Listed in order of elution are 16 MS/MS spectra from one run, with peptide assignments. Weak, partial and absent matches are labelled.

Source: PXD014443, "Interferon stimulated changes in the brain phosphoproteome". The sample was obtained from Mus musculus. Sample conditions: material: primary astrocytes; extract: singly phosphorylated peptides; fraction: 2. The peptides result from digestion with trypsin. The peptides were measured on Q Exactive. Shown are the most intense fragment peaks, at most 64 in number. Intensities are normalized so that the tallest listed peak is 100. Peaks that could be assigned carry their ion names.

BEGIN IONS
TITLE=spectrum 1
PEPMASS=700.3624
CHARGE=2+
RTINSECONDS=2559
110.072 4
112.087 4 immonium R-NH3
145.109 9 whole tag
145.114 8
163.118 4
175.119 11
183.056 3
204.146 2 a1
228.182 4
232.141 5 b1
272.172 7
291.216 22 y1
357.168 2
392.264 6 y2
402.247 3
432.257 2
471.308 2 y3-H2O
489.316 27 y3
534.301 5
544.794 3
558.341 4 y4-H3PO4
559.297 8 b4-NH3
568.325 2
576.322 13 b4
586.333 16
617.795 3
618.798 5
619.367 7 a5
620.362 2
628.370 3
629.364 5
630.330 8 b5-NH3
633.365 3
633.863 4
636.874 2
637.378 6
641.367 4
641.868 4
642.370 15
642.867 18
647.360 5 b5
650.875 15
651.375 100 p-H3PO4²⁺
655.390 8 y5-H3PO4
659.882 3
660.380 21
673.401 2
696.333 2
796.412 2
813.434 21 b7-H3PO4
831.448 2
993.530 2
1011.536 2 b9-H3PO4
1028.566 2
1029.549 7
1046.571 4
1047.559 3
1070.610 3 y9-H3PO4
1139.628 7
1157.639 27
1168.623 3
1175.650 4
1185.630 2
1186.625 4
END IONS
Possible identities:
* (itraq4)-SSTRAPS(ph)PTK(itraq4) (99%)
Precursor mass error: -0.7 ppm

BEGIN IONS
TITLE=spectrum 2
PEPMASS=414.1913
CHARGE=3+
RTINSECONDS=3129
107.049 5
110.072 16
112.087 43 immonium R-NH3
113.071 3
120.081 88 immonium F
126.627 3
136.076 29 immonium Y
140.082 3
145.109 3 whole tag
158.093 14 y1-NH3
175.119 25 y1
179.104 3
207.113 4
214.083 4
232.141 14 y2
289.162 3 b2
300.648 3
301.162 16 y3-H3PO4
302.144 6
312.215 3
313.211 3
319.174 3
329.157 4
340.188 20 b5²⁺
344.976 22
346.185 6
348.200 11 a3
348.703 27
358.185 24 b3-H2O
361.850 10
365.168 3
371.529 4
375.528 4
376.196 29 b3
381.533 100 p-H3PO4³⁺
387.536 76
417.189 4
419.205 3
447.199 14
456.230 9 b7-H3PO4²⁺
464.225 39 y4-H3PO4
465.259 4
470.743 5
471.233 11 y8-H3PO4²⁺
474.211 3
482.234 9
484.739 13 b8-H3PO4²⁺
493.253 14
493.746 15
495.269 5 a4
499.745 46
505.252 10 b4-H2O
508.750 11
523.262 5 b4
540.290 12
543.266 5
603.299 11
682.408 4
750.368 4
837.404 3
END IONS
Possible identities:
* (itraq4)-GSSFRYS(ph)GR (98%)
Precursor mass error: +0.1 ppm

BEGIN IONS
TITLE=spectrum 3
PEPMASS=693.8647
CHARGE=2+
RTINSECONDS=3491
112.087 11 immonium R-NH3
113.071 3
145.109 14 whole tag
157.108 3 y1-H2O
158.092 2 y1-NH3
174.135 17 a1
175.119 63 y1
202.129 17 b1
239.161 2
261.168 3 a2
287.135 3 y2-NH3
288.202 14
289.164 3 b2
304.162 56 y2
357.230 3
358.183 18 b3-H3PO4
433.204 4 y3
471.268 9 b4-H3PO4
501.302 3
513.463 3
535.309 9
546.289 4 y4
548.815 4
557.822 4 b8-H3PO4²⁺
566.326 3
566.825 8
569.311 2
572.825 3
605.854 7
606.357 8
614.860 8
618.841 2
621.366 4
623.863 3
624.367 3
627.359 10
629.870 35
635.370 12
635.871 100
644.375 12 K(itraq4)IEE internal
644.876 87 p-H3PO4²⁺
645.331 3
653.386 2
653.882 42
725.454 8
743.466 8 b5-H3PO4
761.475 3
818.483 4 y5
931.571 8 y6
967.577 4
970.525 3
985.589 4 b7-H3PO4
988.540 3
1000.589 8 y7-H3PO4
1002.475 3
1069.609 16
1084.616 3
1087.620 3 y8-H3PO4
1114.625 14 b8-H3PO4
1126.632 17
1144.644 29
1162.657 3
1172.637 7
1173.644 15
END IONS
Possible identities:
* (itraq4)-GSS(ph)LK(itraq4)IEER (99%)
Precursor mass error: -0.8 ppm

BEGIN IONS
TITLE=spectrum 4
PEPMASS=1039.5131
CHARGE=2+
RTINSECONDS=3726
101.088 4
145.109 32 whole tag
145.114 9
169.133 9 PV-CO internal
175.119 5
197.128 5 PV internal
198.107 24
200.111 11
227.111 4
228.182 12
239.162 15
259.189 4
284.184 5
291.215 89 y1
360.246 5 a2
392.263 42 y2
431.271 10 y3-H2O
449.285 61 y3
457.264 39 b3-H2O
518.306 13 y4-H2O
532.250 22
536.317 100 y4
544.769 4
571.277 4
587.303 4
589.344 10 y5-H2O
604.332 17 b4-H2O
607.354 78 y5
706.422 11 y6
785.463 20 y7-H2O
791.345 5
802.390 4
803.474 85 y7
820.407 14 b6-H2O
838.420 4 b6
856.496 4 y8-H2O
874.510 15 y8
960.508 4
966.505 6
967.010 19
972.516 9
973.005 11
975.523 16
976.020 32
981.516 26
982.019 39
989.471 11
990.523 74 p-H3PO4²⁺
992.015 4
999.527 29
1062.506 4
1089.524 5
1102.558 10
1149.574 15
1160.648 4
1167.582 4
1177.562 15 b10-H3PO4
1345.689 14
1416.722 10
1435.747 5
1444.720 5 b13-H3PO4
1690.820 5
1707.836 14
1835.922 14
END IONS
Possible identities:
* (itraq4)-RSSFSEGQT(ph)APVASGTK(itraq4) (40%)
* (itraq4)-RSS(ph)FSEGQTAPVASGTK(itraq4) (35%)
* (itraq4)-RS(ph)SFSEGQTAPVASGTK(itraq4) (15%)
* (itraq4)-RSSFS(ph)EGQTAPVASGTK(itraq4) (10%)
These differ only in where the modification sits.

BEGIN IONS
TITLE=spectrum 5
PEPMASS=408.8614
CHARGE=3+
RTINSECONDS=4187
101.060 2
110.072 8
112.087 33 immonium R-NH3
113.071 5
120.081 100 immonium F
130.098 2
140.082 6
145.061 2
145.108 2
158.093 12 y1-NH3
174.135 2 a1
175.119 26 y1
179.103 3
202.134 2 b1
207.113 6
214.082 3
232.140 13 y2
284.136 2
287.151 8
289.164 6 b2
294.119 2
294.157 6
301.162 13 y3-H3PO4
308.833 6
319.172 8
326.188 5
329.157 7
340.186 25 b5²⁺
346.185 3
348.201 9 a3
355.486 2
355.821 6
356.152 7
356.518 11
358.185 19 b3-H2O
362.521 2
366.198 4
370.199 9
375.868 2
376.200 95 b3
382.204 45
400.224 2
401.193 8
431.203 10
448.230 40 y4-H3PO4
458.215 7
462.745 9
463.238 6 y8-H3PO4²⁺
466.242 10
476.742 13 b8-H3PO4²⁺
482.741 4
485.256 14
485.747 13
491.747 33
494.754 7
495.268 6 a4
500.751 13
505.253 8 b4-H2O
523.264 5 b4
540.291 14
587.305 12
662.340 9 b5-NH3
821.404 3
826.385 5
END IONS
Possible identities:
* (itraq4)-GSSFRFS(ph)GR (98%)
Precursor mass error: +4.4 ppm

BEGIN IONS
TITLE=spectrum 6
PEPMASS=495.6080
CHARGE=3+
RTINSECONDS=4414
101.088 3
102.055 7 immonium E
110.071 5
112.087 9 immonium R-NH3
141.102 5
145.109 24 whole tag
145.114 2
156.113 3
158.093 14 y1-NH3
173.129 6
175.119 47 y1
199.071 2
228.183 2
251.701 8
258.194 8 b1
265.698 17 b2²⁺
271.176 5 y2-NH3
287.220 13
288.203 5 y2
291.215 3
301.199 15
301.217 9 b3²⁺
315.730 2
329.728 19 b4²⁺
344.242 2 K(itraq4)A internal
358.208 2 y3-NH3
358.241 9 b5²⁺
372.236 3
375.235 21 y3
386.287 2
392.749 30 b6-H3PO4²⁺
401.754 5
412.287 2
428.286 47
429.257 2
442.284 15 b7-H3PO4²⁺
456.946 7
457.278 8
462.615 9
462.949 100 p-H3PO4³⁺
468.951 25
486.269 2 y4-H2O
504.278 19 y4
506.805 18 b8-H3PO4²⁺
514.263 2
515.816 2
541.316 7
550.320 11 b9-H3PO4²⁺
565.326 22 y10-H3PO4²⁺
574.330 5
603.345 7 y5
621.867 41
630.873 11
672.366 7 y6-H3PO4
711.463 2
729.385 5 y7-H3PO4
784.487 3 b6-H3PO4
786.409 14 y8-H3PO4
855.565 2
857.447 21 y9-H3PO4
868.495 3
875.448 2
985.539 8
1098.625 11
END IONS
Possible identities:
* (itraq4)-LK(itraq4)AGGS(ph)VESLR (99%)
Precursor mass error: +1.2 ppm

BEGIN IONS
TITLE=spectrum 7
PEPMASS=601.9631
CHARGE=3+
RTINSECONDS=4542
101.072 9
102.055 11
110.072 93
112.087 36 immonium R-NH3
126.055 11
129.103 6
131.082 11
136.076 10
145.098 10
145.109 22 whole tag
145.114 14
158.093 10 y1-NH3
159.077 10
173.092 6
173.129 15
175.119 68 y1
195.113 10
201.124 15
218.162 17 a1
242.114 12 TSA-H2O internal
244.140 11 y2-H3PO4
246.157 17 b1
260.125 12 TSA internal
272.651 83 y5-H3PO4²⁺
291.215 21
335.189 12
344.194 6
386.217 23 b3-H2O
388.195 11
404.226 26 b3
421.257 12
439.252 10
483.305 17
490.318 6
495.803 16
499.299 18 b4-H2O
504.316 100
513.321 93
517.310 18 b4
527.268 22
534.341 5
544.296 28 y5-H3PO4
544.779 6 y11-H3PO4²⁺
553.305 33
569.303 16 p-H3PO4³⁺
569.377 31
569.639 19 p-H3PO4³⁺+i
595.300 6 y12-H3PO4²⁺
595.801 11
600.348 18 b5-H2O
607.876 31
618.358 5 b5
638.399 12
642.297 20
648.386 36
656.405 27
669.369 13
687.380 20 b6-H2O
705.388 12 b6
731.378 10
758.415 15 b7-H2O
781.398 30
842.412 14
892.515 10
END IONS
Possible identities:
* (itraq4)-TASLTSAASIDGSRS(ph)R (80%)
* (itraq4)-TASLTSAASIDGS(ph)RSR (15%)
These differ only in where the modification sits.

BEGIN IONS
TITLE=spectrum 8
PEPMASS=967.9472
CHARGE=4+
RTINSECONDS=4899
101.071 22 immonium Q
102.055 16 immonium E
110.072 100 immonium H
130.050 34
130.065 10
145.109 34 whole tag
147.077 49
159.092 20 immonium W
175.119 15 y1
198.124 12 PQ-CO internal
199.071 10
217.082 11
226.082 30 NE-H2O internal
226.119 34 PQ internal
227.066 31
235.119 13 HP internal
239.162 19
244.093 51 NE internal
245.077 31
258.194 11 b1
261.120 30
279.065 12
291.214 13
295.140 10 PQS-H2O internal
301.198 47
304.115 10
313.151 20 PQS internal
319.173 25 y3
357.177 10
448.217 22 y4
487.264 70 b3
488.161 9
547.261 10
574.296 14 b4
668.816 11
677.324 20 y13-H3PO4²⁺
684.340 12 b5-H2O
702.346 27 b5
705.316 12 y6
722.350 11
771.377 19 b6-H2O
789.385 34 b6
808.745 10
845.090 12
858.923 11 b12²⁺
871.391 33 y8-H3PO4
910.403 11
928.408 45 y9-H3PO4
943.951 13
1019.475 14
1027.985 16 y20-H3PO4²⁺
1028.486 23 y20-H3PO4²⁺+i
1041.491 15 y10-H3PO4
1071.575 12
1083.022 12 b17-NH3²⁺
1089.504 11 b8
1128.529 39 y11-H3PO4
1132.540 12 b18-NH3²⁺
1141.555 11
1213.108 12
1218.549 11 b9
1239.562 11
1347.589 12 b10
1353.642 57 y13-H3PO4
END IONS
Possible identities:
* (itraq4)-LNDSQSWNEEPK(itraq4)PGHSSVHPQSLGPS(ph)QEEGSR (99%)
Precursor mass error: -2.5 ppm

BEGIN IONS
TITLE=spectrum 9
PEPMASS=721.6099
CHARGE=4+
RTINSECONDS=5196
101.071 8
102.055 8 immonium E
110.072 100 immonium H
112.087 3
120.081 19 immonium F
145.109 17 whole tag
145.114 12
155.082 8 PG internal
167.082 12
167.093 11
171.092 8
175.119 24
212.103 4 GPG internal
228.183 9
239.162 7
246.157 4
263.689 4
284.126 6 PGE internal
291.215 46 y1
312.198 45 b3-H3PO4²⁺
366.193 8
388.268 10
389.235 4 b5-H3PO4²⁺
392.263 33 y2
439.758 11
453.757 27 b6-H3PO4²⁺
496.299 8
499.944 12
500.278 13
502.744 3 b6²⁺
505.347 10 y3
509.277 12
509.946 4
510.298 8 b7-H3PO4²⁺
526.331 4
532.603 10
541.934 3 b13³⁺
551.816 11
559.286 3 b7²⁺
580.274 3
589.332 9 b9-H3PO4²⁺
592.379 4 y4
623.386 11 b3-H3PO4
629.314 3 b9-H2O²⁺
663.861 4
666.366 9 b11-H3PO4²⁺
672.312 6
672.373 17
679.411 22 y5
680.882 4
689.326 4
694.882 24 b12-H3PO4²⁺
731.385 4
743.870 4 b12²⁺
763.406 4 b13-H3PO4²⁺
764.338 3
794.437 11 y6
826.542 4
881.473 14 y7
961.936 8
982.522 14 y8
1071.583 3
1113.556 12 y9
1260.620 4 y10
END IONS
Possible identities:
* (itraq4)-K(itraq4)HS(ph)PGEITGPGGHFMTSDSSLTK(itraq4) (99%)
Precursor mass error: +3.7 ppm

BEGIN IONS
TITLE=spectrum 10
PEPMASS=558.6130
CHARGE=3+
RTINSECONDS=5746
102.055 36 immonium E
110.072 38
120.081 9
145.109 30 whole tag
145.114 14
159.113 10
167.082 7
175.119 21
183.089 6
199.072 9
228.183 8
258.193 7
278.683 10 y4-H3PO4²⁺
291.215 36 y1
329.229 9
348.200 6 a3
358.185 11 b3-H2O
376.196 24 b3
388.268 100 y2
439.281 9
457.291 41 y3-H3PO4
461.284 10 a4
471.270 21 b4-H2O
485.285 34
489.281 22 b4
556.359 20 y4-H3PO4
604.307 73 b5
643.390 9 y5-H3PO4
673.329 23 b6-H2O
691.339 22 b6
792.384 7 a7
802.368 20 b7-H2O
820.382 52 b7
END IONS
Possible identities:
* (itraq4)-SGSLDSELSVS(ph)PK(itraq4) (99%)
Precursor mass error: +0.4 ppm

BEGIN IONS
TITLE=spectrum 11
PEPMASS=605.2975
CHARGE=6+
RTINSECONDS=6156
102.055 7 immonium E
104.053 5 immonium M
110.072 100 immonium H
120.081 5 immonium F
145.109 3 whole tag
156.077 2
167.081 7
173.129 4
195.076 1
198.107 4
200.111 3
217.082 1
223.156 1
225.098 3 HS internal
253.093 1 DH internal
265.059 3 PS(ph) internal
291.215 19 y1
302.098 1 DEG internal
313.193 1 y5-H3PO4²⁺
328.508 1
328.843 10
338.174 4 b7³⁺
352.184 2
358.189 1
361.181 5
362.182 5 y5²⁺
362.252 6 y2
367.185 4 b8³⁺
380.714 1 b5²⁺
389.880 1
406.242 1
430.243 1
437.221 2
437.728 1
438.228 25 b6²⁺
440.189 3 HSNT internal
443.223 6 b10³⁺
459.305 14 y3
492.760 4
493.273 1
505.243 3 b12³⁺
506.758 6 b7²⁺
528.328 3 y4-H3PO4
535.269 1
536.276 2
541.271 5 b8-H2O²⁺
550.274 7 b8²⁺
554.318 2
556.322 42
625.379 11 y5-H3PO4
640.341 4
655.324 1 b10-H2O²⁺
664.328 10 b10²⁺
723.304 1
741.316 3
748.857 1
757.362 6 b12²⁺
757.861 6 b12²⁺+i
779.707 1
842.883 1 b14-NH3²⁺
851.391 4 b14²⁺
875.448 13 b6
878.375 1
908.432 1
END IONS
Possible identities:
* (itraq4)-RPFTNDHSLDEGMGLVHSNTATEHIPS(ph)PAK(itraq4) (90%)
Precursor mass error: +5.1 ppm

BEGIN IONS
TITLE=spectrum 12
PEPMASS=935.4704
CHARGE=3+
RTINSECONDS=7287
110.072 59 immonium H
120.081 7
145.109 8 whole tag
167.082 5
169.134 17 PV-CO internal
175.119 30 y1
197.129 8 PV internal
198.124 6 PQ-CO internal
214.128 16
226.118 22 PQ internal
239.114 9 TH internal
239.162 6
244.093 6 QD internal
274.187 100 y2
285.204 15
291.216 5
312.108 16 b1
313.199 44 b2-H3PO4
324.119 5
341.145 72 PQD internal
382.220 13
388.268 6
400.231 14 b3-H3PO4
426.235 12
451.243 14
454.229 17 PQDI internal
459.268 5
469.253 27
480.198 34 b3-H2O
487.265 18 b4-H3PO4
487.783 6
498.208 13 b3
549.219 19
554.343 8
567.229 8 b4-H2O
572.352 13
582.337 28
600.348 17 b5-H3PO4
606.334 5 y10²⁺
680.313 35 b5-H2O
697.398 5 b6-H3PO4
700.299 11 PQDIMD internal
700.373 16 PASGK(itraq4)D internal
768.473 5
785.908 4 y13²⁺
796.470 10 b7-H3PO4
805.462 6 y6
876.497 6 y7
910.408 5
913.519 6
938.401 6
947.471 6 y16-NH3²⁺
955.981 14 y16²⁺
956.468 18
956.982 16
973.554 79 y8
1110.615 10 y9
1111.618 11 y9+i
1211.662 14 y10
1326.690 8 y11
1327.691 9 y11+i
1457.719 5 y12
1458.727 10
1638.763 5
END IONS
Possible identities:
* (itraq4)-S(ph)VSSIPVPQDIMDTHPASGK(itraq4)DVR (99%)
Precursor mass error: +2.7 ppm

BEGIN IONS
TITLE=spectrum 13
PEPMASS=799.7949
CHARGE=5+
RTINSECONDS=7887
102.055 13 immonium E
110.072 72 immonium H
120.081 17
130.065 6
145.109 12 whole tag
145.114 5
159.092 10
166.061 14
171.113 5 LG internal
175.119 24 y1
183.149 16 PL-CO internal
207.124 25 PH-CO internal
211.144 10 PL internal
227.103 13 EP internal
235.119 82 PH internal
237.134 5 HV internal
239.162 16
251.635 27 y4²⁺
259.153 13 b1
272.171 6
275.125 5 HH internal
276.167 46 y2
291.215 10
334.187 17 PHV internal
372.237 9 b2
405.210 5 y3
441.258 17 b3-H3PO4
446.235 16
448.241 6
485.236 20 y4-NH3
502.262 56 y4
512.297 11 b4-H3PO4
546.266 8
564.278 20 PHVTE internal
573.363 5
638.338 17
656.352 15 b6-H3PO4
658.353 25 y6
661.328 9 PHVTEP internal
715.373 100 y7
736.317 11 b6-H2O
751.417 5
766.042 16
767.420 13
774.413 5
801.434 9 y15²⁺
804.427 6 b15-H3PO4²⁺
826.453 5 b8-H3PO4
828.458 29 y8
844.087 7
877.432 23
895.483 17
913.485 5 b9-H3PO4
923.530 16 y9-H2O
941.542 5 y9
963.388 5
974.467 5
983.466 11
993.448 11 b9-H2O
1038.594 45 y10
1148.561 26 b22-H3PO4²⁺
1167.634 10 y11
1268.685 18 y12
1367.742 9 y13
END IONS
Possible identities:
* (itraq4)-NIS(ph)AGSLGSLLGHHHAQGTESDPHVTEPLIGGVPETR (98%)
Precursor mass error: -1.9 ppm

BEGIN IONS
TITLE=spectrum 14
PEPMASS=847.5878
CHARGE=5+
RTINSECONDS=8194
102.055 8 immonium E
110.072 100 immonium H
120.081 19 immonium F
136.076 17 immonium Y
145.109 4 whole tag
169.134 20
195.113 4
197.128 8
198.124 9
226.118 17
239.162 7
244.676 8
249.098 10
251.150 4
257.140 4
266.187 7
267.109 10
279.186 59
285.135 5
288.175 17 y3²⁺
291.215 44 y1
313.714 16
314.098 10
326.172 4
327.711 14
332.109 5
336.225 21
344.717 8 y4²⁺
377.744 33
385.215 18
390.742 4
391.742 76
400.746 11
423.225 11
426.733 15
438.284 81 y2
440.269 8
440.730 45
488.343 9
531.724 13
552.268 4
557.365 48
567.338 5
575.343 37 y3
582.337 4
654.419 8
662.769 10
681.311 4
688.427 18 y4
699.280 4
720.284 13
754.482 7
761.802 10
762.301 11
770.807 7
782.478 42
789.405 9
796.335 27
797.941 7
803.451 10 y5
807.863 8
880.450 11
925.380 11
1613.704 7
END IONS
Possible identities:
* (itraq4)-RGRSPQPPAEEDEDDFDDT(ph)LVAIDTYNC(cam)DLHFK(itraq4) (25%)
* (itraq4)-RGRSPQPPAEEDEDDFDDTLVAIDT(ph)YNC(cam)DLHFK(itraq4) (20%)
* (itraq4)-RGRS(ph)PQPPAEEDEDDFDDTLVAIDTYNC(cam)DLHFK(itraq4) (10%)
These differ only in where the modification sits.

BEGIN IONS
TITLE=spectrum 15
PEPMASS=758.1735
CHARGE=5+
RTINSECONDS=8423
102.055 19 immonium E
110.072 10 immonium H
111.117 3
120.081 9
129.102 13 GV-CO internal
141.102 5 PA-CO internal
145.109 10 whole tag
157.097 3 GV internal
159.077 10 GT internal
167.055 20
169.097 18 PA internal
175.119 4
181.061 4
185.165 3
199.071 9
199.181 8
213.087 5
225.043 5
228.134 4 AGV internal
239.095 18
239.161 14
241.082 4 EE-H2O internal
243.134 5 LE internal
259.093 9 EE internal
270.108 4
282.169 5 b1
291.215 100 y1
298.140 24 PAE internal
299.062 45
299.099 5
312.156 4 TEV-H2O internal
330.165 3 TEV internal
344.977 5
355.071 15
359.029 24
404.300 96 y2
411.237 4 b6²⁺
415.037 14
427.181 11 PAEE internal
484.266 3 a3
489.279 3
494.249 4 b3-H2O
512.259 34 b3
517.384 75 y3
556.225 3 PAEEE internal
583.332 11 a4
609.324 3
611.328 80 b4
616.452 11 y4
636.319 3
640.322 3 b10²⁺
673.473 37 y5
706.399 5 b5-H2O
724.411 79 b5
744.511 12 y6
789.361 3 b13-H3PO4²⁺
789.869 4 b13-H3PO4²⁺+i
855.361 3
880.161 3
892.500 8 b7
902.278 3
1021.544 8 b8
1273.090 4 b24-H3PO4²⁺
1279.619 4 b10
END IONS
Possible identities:
* (itraq4)-HTEVLPAEEENDS(ph)LGTESSHGAGALESAAGVLIK(itraq4) (40%)
* (itraq4)-HTEVLPAEEENDSLGTESSHGAGALES(ph)AAGVLIK(itraq4) (25%)
* (itraq4)-HTEVLPAEEENDSLGTESS(ph)HGAGALESAAGVLIK(itraq4) (10%)
* (itraq4)-HTEVLPAEEENDSLGTES(ph)SHGAGALESAAGVLIK(itraq4) (10%)
These differ only in where the modification sits.

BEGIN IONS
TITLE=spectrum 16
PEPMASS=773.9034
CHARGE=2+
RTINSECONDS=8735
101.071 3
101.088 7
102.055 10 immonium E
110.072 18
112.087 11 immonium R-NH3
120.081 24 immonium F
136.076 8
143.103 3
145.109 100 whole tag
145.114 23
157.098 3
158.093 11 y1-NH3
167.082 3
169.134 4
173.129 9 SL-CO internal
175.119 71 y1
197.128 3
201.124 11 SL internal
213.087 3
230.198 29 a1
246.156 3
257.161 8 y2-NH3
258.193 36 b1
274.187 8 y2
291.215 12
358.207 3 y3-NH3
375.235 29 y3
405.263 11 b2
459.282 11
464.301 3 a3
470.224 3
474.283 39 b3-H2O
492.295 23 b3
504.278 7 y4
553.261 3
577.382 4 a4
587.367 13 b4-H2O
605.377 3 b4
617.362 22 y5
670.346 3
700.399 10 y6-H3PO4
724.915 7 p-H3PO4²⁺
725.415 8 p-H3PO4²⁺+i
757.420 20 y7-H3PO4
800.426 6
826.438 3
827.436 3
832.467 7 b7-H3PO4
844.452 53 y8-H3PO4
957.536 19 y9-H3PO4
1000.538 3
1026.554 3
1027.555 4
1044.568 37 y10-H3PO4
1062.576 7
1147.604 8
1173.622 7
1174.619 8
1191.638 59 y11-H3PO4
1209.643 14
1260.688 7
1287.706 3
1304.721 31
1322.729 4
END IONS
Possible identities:
* (itraq4)-IFSLSGT(ph)LETVR (98%)
Precursor mass error: -0.2 ppm